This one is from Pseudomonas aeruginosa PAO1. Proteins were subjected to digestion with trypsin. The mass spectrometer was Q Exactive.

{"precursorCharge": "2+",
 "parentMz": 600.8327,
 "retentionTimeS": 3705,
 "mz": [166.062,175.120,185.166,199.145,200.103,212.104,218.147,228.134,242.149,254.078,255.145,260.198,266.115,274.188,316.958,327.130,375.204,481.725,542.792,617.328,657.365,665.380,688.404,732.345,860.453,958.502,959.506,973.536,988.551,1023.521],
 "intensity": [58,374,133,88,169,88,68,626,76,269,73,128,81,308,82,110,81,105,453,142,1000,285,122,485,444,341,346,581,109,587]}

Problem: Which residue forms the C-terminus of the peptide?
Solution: It is arginine (R).

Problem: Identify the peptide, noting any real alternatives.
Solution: {"VQLKDEIAER": "confident"}

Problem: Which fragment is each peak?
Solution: 175.120 -> y1; 375.204 -> y3; 617.328 -> y5; 732.345 -> y6; 860.453 -> y7; 973.536 -> y8; 228.134 -> b2; 542.792 -> y9-NH3++; 242.149 -> internal QL

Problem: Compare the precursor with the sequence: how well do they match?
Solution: Computed m/z 600.8328, giving -0.1 ppm error.

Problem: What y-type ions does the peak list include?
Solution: y1, y3, y5, y6, y7 and y8.

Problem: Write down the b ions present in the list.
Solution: b2.